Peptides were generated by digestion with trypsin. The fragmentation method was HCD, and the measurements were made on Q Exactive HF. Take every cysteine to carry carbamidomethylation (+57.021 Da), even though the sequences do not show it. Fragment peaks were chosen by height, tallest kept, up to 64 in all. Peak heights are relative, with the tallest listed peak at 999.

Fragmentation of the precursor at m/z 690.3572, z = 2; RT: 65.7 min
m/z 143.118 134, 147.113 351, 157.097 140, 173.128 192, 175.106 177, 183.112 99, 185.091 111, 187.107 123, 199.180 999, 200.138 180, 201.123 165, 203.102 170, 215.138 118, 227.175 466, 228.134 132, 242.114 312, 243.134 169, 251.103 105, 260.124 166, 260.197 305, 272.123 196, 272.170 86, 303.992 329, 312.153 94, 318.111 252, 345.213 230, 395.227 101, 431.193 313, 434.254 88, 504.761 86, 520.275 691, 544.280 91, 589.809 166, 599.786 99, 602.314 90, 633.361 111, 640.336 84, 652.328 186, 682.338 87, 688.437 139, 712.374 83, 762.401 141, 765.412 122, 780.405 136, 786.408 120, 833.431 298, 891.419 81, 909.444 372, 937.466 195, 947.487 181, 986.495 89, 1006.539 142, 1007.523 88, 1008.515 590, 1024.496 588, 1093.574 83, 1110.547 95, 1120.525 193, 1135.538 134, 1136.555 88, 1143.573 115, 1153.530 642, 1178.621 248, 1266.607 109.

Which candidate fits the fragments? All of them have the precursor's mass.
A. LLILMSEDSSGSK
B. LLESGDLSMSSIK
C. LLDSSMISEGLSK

B, peptide LLESGDLSMSSIK.

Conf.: almost certain
Fragment annotation: 147.11 is y1; 199.18 is a2; 227.18 is b2; 260.20 is y2; 434.25 is y4; 652.33 is y6; 765.41 is y7; 937.47 is y9; 1024.50 is y10; 1120.53 is b11; 1135.54 is y11-H2O; 1153.53 is y11; 1266.61 is y12
Probably co-isolated: GVDYNAEIPFEK/2 at m/z 691.34, with 157.10 is b2; 272.12 is b3; 520.28 is y4; 633.36 is y5; 762.40 is y6; 947.49 is y8; 1110.55 is y9